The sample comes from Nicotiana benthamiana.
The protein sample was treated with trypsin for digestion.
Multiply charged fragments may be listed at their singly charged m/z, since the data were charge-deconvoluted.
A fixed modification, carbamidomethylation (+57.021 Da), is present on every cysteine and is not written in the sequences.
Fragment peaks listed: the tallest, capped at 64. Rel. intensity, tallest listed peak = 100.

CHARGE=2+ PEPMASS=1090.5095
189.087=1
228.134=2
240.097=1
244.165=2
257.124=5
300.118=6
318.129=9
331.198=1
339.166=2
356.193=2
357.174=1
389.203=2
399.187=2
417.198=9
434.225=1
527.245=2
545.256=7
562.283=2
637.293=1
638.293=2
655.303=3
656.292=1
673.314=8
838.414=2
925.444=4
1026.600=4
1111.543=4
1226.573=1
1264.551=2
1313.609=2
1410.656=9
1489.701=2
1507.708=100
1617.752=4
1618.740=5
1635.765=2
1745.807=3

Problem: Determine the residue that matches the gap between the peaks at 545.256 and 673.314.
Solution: Gap of 128.058 observed, consistent with residue mass 128.059 for glutamine (Q).

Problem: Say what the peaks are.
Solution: 244.165 y2 | 331.198 y3 | 638.293 y5 | 838.414 y7 | 925.444 y8 | 1111.543 y10 | 1226.573 y11 | 1313.609 y12 | 1410.656 y13 | 1507.708 y14 | 1635.765 y15 | 189.087 b2 | 318.129 b3 | 417.198 b4 | 545.256 b5 | 673.314 b6 | 1489.701 y14-H2O | 1617.752 y15-H2O | 1618.740 y15-NH3 | 1745.807 y16-H2O | 300.118 b3-H2O | 399.187 b4-H2O | 527.245 b5-H2O | 655.303 b6-H2O | 656.292 b6-NH3 | 389.203 a4 | 228.134 internal-VQ | 257.124 internal-QQ | 339.166 internal-EVQ-H2O | 356.193 internal-VQQ | 357.174 internal-EVQ

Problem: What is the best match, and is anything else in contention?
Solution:
- STEVQQPPSDSVSSLCFSPK (confident, 99%)

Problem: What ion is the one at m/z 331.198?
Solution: For m/z 331.198, the assignment is y3: the last 3 residues (SPK), charge 1+.

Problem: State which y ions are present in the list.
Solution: y2, y3, y5, y7, y8, y10, y11, y12, y13, y14 and y15.

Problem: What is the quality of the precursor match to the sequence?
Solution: m/z (calc) = 1090.5124; error = -2.7 ppm.